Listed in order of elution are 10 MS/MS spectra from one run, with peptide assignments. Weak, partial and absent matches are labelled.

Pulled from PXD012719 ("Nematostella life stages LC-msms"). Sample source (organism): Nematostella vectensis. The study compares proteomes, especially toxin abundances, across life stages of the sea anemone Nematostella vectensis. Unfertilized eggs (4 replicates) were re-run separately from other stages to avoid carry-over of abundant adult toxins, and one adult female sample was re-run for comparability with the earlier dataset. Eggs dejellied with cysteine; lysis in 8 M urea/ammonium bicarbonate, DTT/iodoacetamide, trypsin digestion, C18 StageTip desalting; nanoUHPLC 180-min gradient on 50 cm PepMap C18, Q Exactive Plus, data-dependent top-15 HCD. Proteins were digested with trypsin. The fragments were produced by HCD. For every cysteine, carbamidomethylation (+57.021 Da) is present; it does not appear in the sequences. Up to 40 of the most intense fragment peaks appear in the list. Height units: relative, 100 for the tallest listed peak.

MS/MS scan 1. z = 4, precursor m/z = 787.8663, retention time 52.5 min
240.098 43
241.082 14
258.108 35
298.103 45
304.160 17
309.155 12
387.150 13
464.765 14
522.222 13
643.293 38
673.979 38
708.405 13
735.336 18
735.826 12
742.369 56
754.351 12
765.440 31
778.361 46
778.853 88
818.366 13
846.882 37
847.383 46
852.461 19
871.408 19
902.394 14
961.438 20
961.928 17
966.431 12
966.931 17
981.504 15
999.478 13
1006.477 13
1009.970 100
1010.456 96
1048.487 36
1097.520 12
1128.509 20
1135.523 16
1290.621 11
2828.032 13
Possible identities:
1. KQEEQVEQEPTQGEELEESETKQEER with an M+2 precursor	probable, 90%
Formula: C127H204N36O57 | Calculated mass: 3145.4171 Da | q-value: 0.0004 | Protein: Titin-like (NEMVEDRAFT_v1g198679, A7RL36) | Taxon: Nematostella vectensis | Observed mass: 3147.436 Da (M+2 peak)
Identified fragments:
ion	m/z
y2	304.160
internal-QEE	387.150
b5	643.293
b6	742.369
y13(2+)	818.366
y14(2+)	846.882
y14(2+) iso1	847.383
b7	871.408
y15-17(2+)	902.394
y16(2+)	961.438
b8	999.478
y8	1006.477
y17(2+)	1009.970
b9	1128.509
y9	1135.523

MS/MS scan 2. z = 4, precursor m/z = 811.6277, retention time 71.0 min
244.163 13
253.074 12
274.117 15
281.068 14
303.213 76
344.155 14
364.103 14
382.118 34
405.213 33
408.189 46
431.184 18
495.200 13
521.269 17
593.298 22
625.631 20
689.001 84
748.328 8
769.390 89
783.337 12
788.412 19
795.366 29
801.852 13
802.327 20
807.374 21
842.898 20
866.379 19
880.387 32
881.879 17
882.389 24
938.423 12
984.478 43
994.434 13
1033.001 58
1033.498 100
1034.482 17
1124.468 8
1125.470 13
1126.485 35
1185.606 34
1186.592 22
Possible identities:
1. SQQSPTYQGSNPPWAANQDPYHGALEDKR with an M+1 precursor	probable, 85%
Formula: C140H204N42O48 | Calculated mass: 3241.4813 Da | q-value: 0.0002 | Protein: Uncharacterized protein (NEMVEDRAFT_v1g245778, A7SJY6) | Taxon: Nematostella vectensis | Observed mass: 3242.482 Da (M+1 peak)
Identified fragments:
ion	m/z
y2	303.213
b3	344.155
b4	431.184
y10(2+)	593.298
y18(3+)	689.001
y7	788.412
y14(2+)	807.374
y15(2+)	842.898
y17(2+)	984.478
y18(2+)	1033.001
y18(2+) iso1	1033.498
y10	1185.606

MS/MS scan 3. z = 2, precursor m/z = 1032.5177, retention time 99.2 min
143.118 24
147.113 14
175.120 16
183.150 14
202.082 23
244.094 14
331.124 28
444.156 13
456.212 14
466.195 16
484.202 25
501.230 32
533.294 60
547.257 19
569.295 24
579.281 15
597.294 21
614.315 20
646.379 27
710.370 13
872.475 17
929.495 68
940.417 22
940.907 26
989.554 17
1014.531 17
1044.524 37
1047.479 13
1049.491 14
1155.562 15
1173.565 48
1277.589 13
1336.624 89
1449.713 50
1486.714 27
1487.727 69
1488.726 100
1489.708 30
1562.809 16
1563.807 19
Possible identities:
1. GISNELLYEDGPEIGTEVK with an M+1 precursor	confident, 99%
Formula: C90H143N21O34 | Calculated mass: 2062.0106 Da | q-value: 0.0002 | Protein: Uncharacterized protein (NEMVEDRAFT_v1g240326, A7RS57) | Taxon: Nematostella vectensis | Observed mass: 2063.021 Da (M+1 peak)
Identified fragments:
ion	m/z
a2	143.118
y1	147.113
internal-SN	202.082
internal-NE	244.094
internal-SNE	331.124
b5-17	484.202
b5	501.230
y5	533.294
b6-17	597.294
b6	614.315
y6	646.379
b7-17	710.370
y8	872.475
y9	929.495
y10	1044.524
y11-18	1155.562
y11	1173.565
y12	1336.624
y13	1449.713
y14	1562.809
y14 iso1	1563.807

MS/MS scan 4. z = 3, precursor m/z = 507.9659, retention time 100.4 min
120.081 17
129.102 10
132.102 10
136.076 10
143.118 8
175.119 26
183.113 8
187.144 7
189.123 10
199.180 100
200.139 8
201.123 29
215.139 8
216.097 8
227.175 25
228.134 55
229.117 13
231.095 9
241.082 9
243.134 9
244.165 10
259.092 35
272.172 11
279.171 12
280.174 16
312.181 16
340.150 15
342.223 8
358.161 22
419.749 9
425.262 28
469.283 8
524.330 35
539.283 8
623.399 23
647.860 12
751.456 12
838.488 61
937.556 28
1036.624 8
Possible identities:
1. LIEEVVSQVVLHR with an M+1 precursor	confident, 99%
Formula: C68H117N19O20 | Calculated mass: 1519.8722 Da | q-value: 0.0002 | Protein: Uncharacterized protein (NEMVEDRAFT_v1g171940, A7SLQ1) | Taxon: Nematostella vectensis | Observed mass: 1520.876 Da (M+1 peak)
Identified fragments:
ion	m/z
y1	175.119
a2	199.180
internal-QV-28	200.139
internal-EV-28	201.123
internal-IE-28	215.139
internal-SQ	216.097
b2	227.175
internal-QV	228.134
internal-EV	229.117
internal-EE-28	231.095
internal-EE-18	241.082
internal-IE	243.134
internal-EE	259.092
y2	312.181
internal-EEV-18	340.150
internal-EEV	358.161
y7(2+)	419.749
y3	425.262
y8(2+)	469.283
y4	524.330
y5	623.399
y11(2+)	647.860
y6	751.456
y7	838.488
y8	937.556
y9	1036.624

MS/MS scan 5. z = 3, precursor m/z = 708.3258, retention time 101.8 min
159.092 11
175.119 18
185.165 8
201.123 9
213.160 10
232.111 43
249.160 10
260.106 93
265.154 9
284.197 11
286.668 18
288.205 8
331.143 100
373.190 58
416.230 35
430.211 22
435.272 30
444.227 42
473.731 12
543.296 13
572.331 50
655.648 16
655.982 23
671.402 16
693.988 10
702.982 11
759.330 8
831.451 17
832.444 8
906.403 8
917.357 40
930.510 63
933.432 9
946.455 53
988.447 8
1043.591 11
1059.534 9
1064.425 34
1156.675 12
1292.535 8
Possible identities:
1. [Carbamyl]-DVGSRDEDFIDCVHFIR	likely, 80%
Observed mass: 2121.956 Da
Identified fragments:
ion	m/z
y1	175.119
y4(2+)	286.668
y2	288.205
y3	435.272
y7(2+)	473.731
y4	572.331
y16(3+)	655.648
y16(3+) iso1	655.982
y5	671.402
b8	917.357
y15(2+)	933.432
y7	946.455
y8	1059.534
b9	1064.425
b11	1292.535

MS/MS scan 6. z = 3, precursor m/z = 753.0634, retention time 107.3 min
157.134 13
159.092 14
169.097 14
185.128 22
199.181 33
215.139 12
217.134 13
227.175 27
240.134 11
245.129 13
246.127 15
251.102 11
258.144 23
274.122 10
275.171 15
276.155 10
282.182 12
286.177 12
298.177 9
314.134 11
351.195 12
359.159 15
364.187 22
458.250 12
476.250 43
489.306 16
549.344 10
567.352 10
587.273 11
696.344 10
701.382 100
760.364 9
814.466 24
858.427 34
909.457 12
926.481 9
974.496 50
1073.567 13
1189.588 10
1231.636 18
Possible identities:
1. LATPAIMGNGVGTVCLPDTIQK with an M+1 precursor	confident, 98%
Formula: C97H166N26O31S2 | Calculated mass: 2255.1654 Da | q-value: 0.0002 | Protein: Peptidase S1 domain-containing protein (NEMVEDRAFT_v1g227960, A7RGS8) | Taxon: Nematostella vectensis | Observed mass: 2256.168 Da (M+1 peak)
Identified fragments:
ion	m/z
a2	157.134
internal-PA	169.097
b2	185.128
internal-TI	215.139
internal-CL-28	246.127
y2-17	258.144
internal-CL	274.122
y2	275.171
internal-PAI	282.182
b3	286.177
internal-PDT	314.134
y6(2+)	351.195
y4	489.306
b6-18	549.344
b6	567.352
y6	701.382
y7	814.466
b10-17	909.457
b10	926.481
y8	974.496
y9	1073.567
y11	1231.636

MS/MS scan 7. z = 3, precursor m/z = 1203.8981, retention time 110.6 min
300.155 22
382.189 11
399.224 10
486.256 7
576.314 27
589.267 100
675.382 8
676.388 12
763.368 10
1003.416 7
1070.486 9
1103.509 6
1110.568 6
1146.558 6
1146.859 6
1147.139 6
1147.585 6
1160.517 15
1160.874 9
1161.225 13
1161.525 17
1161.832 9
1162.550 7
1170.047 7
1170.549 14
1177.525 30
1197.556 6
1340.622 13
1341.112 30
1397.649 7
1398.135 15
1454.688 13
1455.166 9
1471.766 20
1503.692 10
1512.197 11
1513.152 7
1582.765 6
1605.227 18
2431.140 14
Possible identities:
1. GIEVWDLN[Deamidated]PEDKSQINTEVFDPAMDTSERDR with an M+2 precursor	possible, 60%
2. GIEVWDLNPEDKSQIN[Deamidated]TEVFDPAMDTSERDR with an M+2 precursor	unlikely, 20%
3. GIEVWDLNPEDKSQ[Deamidated]INTEVFDPAMDTSERDR with an M+2 precursor	unlikely, 10%
Protein: Probable glycerol kinase (NEMVEDRAFT_v1g213886, A7SKX9) | Taxon: Nematostella vectensis | Observed mass: 3608.672 Da (M+2 peak)
Identified fragments (first sequence):
ion	m/z
b3	300.155
y6(2+)	382.189
b4	399.224
y10(2+)	589.267
y6	763.368
y28(3+)	1103.509
y10-17	1160.517
y20-17(2+)	1161.525
y20(2+)	1170.047
y20(2+) iso1	1170.549
y10	1177.525
precursor-17(3+)	1197.556
y23(2+)	1340.622
y23(2+) iso1	1341.112
b12	1397.649
y24(2+)	1398.135
y25(2+)	1454.688
y26-17(2+)	1503.692
y26(2+)	1512.197
y27(2+)	1605.227
b21	2431.140

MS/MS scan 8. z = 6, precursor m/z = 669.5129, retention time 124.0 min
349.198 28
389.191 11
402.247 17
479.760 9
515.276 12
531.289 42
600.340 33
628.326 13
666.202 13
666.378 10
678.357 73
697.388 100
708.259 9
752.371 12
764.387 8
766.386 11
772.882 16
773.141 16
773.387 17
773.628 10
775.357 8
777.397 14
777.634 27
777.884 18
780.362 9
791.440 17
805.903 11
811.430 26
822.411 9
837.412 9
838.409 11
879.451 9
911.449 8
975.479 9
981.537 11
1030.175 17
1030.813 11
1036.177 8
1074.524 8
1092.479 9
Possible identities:
1. GTIIHELGHALGFFHEQTRPDRDDYVTILFENIR with an M+2 precursor	possible, 60%
Observed mass: 4011.034 Da (M+2 peak)
Identified fragments:
ion	m/z
y3	402.247
b9(2+)	479.760
b10(2+)	515.276
y4	531.289
y5	678.357
y6	791.440
b27(3+)	1036.177

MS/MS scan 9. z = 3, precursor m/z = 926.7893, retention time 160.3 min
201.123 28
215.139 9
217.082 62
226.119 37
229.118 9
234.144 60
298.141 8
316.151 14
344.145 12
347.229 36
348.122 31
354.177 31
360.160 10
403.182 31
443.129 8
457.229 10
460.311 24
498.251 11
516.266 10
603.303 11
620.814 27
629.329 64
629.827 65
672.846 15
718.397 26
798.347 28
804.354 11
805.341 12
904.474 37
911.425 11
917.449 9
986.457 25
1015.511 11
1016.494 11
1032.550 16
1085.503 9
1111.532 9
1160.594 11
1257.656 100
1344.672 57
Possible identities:
1. SEMLDEVLSLSDISPQQWEEIISK with an M+2 precursor	confident, 99%
Formula: C121H194N28O44S | Calculated mass: 2775.3524 Da | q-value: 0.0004 | Protein: Dynamin-like GTPase OPA1, mitochondrial (NEMVEDRAFT_v1g167327, A7S7A7) | Taxon: Nematostella vectensis | Observed mass: 2777.346 Da (M+2 peak)
Identified fragments:
ion	m/z
internal-LS	201.123
b2	217.082
internal-PQ	226.119
internal-LD	229.118
y2	234.144
internal-LSD-18	298.141
internal-LSD	316.151
internal-DEV	344.145
y3	347.229
b3	348.122
internal-PQQ	354.177
internal-MLD	360.160
internal-SLSD	403.182
internal-LDEV	457.229
y4	460.311
y10-17(2+)	620.814
y10(2+)	629.329
y10(2+) iso1	629.827
y11(2+)	672.846
y6	718.397
internal-PQQWEE	798.347
b7	804.354
y7	904.474
b9-18	986.457
y8-17	1015.511
y8	1032.550
y9	1160.594
y10	1257.656
y11	1344.672

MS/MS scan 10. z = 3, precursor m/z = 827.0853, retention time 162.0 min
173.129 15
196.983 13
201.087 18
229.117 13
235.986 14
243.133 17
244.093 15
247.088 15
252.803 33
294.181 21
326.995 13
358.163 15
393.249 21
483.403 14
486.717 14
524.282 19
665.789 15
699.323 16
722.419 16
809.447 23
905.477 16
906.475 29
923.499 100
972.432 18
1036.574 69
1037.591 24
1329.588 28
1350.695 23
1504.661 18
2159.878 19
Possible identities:
1. SSKNPEEAELEDILNSVMVVFK with an M+1 precursor	probable, 90%
Formula: C108H176N26O38S | Calculated mass: 2477.2360 Da | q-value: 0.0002 | Protein: Cullin-1 (NEMVEDRAFT_v1g189228, A7SFF7) | Taxon: Nematostella vectensis | Observed mass: 2478.234 Da (M+1 peak)
Identified fragments:
ion	m/z
internal-EA	201.087
internal-DI	229.117
internal-EL	243.133
y2	294.181
internal-LED	358.163
y3	393.249
b9(2+)	486.717
y6	722.419
y7	809.447
y8-18	905.477
y8-17	906.475
y8	923.499
b9	972.432
y9	1036.574
b12	1329.588